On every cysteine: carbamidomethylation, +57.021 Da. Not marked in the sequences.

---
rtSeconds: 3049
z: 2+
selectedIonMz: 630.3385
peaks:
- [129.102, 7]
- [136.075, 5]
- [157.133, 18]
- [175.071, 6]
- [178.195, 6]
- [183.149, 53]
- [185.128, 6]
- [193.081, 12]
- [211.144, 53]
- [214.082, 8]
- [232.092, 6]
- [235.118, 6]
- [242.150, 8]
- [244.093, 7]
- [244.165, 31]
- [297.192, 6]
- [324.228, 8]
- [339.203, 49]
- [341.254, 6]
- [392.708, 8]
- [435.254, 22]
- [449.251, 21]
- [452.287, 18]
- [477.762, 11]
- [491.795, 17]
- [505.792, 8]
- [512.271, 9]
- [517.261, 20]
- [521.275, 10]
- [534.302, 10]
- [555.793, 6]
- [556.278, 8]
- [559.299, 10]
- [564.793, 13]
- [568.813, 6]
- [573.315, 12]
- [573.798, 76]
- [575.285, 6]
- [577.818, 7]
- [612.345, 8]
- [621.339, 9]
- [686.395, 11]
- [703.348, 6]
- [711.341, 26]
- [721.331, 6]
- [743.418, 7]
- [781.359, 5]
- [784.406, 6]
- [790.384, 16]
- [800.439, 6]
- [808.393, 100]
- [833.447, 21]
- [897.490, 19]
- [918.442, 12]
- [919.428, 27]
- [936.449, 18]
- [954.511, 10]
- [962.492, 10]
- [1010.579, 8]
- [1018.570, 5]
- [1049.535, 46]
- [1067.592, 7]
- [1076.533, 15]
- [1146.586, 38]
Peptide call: IPLQPHGPGLGSS (high, 99%)
Modified residues: none
Monoisotopic mass: 1258.6670 Da
Error: -3.6 ppm
Share of listed intensity explained: 71%
Neutral mass: 1258.662 Da
Order not shown by the fragments: P8-G9
Ions assigned: 175.071 [y2-H2O+]; 183.149 [a2+]; 193.081 [y2+]; 211.144 [b2+]; 232.092 [y3-H2O+]; 235.118 [PH internal]; 242.150 [LQ internal]; 324.228 [b3+]; 339.203 [PLQ internal]; 449.251 [b9++]; 452.287 [b4+]; 505.792 [b10++]; 517.261 [y6+]; 534.302 [b11++]; 559.299 [PHGPGL internal]; 564.793 [y12-H2O++]; 568.813 [b12-H2O++]; 573.315 [PLQPH internal]; 573.798 [y12++]; 577.818 [b12++]; 621.339 [prec-H2O++]; 686.395 [b6+]; 711.341 [y8+]; 743.418 [b7+]; 790.384 [y9-H2O+]; 808.393 [y9+]; 897.490 [b9+]; 918.442 [y10-H2O+]; 919.428 [y10-NH3+]; 936.449 [y10+]; 1010.579 [b10+]; 1049.535 [y11+]; 1067.592 [b11+]; 1146.586 [y12+]

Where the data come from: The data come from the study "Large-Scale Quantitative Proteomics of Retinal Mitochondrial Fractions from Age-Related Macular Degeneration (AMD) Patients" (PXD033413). In terms of species, the sample is from Homo sapiens. Sample conditions: material: retinal pigment epithelium, organelle-enriched fraction; clinical group: no AMD (Minnesota Grading System stage 1). The peptides come from proteins digested with trypsin. Acquisition instrument: Orbitrap Fusion Lumos.